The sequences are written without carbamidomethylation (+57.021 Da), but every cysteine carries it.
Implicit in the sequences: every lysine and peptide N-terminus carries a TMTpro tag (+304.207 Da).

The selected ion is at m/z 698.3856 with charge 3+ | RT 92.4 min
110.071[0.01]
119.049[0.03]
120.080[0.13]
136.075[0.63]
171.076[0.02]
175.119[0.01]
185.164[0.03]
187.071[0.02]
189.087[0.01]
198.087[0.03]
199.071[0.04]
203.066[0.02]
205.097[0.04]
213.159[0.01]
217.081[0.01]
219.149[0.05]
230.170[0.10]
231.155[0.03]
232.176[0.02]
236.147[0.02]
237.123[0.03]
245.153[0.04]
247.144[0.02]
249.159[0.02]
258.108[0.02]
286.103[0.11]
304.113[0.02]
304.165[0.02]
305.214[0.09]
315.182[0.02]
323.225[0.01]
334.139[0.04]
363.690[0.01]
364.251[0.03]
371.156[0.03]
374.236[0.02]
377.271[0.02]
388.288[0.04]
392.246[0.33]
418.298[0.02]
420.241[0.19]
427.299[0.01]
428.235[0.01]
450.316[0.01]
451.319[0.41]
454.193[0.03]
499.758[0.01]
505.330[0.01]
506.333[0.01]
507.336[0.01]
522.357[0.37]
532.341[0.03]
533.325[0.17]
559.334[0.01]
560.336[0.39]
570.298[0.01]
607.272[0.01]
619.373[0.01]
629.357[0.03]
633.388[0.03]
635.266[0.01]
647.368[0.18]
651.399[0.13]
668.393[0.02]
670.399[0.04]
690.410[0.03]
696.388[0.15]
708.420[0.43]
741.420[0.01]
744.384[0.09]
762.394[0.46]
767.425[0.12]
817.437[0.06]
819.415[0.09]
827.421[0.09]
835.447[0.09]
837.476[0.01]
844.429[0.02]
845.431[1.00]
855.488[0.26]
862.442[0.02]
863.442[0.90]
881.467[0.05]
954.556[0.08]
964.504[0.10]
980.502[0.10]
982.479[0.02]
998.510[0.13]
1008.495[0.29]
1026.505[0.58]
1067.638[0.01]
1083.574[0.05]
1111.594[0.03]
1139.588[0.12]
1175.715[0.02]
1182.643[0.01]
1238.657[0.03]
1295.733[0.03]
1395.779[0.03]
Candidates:
  SPASDTYIVFGEAK, 99%
Modified residues: only the fixed ones | Precursor mass error: +0.6 ppm | Matched intensity: 79% | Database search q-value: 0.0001 | Protein match: Nascent polypeptide-associated complex subunit alpha (Naca, Q60817) | Organism: Mus musculus | Precursor neutral mass: 2092.135 Da
Peak annotations: y1 = 451.319, y2 = 522.357, y3 = 651.399, y4 = 708.420, y5 = 855.488, y6 = 954.556, y7 = 1067.638, b1 = 392.246, b3 = 560.336, b4 = 647.368, b5 = 762.394, b6 = 863.442, b7 = 1026.505, b8 = 1139.588, b9 = 1238.657, y2-NH3 = 505.330, y3-H2O = 633.388, y4-H2O = 690.410, y5-H2O = 837.476, b4-H2O = 629.357, b5-H2O = 744.384, b6-H2O = 845.431, b7-H2O = 1008.495, a1 = 364.251, a3 = 532.341, a4 = 619.373, a6 = 835.447, a7 = 998.510, a8 = 1111.594, int. IV-CO = 185.164, int. GE = 187.071, int. DT-CO = 189.087, int. DT-H2O = 199.071, int. SD = 203.066, int. FG = 205.097, int. IV = 213.159, int. DT = 217.081, int. VF-CO = 219.149, int. VF = 247.144, int. GEA = 258.108, int. SDT-H2O = 286.103, int. SDT = 304.113, int. VFG = 304.165, int. FGE = 334.139, int. PASD = 371.156, int. PASDTY = 635.266, imm F = 120.080, imm Y = 136.075, intact tag = 305.214

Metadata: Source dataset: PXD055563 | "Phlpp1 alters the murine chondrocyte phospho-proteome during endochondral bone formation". Species sampled: Mus musculus. The peptides come from proteins digested with trypsin. Note that the instrument was Orbitrap Fusion Lumos.